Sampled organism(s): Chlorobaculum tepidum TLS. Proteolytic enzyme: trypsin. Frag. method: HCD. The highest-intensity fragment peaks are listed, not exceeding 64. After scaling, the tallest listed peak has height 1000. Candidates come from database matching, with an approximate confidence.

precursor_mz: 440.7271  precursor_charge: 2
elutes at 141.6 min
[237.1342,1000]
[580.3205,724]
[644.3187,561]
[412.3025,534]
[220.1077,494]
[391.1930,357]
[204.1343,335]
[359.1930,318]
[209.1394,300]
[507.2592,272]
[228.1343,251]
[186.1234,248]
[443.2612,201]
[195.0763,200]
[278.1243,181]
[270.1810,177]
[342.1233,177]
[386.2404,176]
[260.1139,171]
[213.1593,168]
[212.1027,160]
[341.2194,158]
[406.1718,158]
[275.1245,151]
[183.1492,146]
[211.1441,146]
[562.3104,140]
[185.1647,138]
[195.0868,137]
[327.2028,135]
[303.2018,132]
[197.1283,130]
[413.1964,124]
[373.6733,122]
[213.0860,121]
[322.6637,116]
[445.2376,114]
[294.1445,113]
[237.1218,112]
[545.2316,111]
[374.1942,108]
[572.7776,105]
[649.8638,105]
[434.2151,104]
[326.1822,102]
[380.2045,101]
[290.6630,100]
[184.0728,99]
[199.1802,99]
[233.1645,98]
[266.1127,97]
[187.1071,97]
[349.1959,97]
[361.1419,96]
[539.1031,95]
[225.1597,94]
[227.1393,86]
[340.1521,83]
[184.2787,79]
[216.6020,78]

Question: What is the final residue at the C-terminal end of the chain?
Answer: Lysine, i.e. K.

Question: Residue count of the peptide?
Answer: Residues: 8.

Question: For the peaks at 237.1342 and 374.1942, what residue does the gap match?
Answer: Observed difference: 137.0600. Matching residue: histidine (H). Residue mass: 137.0589.

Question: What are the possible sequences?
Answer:
#1 VHHGM[Oxidation]VGK	98%

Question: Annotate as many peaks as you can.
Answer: 186.1234 y2-H2O; 187.1071 y2-NH3; 204.1343 y2; 209.1394 a2; 237.1342 b2; 290.6630 y6-CH4SO^2+; 303.2018 y3; 322.6637 y6^2+; 342.1233 internal HGM[Oxidation]; 359.1930 y7-CH4SO^2+; 374.1942 b3; 386.2404 y4-CH4SO; 391.1930 y7^2+; 443.2612 y5-CH4SO; 507.2592 y5; 580.3205 y6-CH4SO; 644.3187 y6

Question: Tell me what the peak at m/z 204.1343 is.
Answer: m/z 204.1343 corresponds to y2, i.e. the last 2 residues (GK), charge 1+.

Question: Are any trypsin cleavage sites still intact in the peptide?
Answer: None were missed.

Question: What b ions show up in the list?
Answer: b2 and b3.